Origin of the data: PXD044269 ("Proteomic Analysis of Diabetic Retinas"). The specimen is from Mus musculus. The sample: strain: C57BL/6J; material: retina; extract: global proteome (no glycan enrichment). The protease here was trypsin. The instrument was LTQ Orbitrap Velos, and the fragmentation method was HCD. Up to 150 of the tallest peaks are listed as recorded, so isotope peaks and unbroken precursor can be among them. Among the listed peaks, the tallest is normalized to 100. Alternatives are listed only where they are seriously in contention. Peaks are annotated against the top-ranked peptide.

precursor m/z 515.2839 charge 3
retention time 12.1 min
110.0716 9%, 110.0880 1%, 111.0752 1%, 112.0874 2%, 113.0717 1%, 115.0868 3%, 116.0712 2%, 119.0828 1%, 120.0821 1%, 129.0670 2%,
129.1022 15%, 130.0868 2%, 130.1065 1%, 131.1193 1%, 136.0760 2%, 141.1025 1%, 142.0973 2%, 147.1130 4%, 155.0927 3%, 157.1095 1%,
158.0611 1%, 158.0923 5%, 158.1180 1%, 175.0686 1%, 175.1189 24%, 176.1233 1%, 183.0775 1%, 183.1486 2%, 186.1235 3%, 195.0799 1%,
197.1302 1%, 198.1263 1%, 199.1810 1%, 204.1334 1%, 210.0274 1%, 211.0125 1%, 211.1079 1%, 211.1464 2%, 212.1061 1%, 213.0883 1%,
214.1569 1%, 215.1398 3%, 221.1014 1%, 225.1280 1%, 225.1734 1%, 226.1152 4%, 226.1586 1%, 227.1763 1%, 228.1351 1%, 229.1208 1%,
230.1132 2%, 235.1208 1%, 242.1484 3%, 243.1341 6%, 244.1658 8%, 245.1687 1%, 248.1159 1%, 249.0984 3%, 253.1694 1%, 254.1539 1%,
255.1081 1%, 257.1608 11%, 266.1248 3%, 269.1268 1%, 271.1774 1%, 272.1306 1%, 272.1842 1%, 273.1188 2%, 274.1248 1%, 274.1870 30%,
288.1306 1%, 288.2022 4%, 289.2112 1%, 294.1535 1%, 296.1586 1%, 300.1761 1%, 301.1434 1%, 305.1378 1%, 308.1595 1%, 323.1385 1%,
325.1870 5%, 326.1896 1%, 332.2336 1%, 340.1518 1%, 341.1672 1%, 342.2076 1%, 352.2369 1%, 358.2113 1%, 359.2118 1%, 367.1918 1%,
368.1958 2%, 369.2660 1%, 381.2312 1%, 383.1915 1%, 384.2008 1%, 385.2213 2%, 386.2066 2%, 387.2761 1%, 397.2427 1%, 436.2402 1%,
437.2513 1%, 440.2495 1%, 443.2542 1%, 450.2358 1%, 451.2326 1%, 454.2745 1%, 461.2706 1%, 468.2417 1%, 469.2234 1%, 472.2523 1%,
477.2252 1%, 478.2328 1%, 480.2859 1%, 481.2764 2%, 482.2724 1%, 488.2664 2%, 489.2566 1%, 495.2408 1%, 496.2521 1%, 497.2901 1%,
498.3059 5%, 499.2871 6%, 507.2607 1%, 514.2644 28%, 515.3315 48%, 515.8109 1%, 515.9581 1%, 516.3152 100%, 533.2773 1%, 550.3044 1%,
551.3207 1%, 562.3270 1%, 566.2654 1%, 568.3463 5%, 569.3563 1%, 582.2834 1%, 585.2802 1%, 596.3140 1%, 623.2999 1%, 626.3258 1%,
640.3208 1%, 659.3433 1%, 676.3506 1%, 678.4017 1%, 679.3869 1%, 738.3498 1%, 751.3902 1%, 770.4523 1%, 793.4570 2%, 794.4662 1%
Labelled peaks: 147.1130: y1, 244.1658: y2, 358.2113: y3, 568.3463: y5, 793.4570: y7, 461.2706: y8++, 266.1248: b2, 495.2408: b4, 248.1159: b4++, 566.2654: b5, 623.2999: b6, 751.3902: b7, 129.1022: y1-H2O, 130.0868: y1-NH3, 454.2745: y4-NH3, 551.3207: y5-NH3, 679.3869: y6-NH3, 481.2764: y9-NH3++, 249.0984: b2-NH3, 477.2252: b4-H2O, 367.1918: b7-H2O++, 110.0716: imm. H, 111.0752: imm. H M+1, 130.1065: y1-H2O M+1, 245.1687: y2 M+1, 359.2118: y3 M+1, 794.4662: y7 M+1
Ranking:
* HQTQAGKPQPLNPK	99%
PTMs: none; Calculated mass: 1542.8267 Da; Share of listed intensity explained: 15%; Cleavages seen: 9 of 13; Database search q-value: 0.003; Species: Mus musculus; Observed mass: 1542.830 Da; Peptide ends: one end was not made by the enzyme; Order not fixed by the main ion series: H1-Q2, T3-Q4, P8-Q9, P10-L11